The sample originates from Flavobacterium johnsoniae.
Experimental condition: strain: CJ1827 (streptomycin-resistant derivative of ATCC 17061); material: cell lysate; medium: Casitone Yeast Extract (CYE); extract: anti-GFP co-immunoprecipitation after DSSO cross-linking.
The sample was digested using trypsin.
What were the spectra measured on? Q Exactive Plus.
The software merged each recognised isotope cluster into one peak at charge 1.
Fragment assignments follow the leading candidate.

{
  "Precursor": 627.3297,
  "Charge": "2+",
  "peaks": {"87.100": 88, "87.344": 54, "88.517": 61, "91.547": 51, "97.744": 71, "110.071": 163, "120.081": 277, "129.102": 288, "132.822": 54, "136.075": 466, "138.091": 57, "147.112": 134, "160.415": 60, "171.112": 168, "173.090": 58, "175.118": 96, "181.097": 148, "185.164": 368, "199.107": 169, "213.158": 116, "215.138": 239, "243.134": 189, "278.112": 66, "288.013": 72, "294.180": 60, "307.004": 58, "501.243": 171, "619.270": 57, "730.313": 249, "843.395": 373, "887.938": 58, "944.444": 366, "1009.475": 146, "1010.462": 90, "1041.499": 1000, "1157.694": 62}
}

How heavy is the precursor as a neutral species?
1252.645 Da, obtained as 2 × (m/z − 1.00728).

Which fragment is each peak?
m/z 175.118: y1
m/z 501.243: y3
m/z 730.313: y5
m/z 843.395: y6
m/z 944.444: y7
m/z 1041.499: y8
m/z 213.158: b2
m/z 185.164: a2
m/z 171.112: int(PT-28)
m/z 181.097: int(PT-18)
m/z 199.107: int(PT)
m/z 215.138: int(TI)
m/z 136.075: imm(Y)

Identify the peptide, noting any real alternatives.
VIPTINDYYR (confidence 0.99)

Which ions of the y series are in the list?
y1, y3, y5, y6, y7 and y8.